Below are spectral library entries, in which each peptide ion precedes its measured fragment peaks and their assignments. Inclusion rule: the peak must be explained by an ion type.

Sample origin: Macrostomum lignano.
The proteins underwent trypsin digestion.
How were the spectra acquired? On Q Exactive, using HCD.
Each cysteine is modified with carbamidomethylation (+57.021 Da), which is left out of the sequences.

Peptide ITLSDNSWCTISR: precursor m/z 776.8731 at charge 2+
159.092 Th, 21 (immonium W)
173.129 Th, 31 (int. LS-CO)
175.119 Th, 48 (y1)
183.113 Th, 13 (int. LS-H2O)
187.144 Th, 79 (a2)
197.129 Th, 56 (b2-H2O)
201.124 Th, 31 (int. LS)
215.139 Th, 73 (b2)
262.151 Th, 37 (y2)
310.213 Th, 27 (b3-H2O)
375.236 Th, 13 (y3)
476.283 Th, 22 (y4)
636.314 Th, 44 (y5)
822.393 Th, 40 (y6)
909.426 Th, 34 (y7)
1023.468 Th, 45 (y8)
1138.496 Th, 44 (y9)
1208.495 Th, 11 (y10-NH3)
1225.528 Th, 100 (y10)
1338.612 Th, 40 (y11)
1439.660 Th, 13 (y12)
Confidence in the match: confident, 99%

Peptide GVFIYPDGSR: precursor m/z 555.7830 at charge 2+
120.081 Th, 100 (immonium F)
129.102 Th, 37 (a2)
136.076 Th, 22 (immonium Y)
157.097 Th, 11 (b2)
158.092 Th, 5 (y1-NH3)
175.119 Th, 21 (y1)
213.087 Th, 3 (int. PD)
233.165 Th, 26 (int. FI-CO)
261.159 Th, 10 (int. FI)
266.129 Th, 5 (y5²⁺)
304.165 Th, 31 (b3)
319.172 Th, 34 (y3)
347.661 Th, 6 (y6²⁺)
434.198 Th, 3 (y4)
514.224 Th, 5 (y5-NH3)
531.251 Th, 43 (y5)
694.315 Th, 42 (y6)
807.398 Th, 16 (y7)
954.468 Th, 8 (y8)
Confidence in the match: confident, 99%

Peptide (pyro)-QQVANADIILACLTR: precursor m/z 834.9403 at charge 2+
175.119 Th, 41 (y1)
186.087 Th, 17 (int. AN)
240.098 Th, 51 (b2)
276.166 Th, 13 (y2)
285.156 Th, 19 (int. VAN)
311.171 Th, 34 (a3)
339.166 Th, 100 (b3)
372.150 Th, 15 (int. ANAD)
410.204 Th, 25 (b4)
549.281 Th, 25 (y4)
595.284 Th, 39 (b6)
620.318 Th, 40 (y5)
710.310 Th, 10 (b7)
733.402 Th, 54 (y6)
846.487 Th, 49 (y7)
959.569 Th, 21 (y8)
1074.597 Th, 36 (y9)
1145.632 Th, 28 (y10)
1259.676 Th, 17 (y11)
Confidence in the match: confident, 99%

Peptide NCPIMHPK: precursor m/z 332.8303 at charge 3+
110.072 Th, 99 (immonium H)
129.103 Th, 50 (y1-H2O)
130.086 Th, 10 (y1-NH3)
133.043 Th, 11 (immonium C(cam))
147.113 Th, 30 (y1)
226.155 Th, 19 (y2-H2O)
244.166 Th, 100 (y2)
361.705 Th, 21 (y6²⁺)
381.224 Th, 20 (y3)
382.192 Th, 25 (int. IMH)
479.242 Th, 18 (int. PIMH)
512.267 Th, 48 (y4)
625.350 Th, 34 (y5)
Confidence in the match: confident, 99%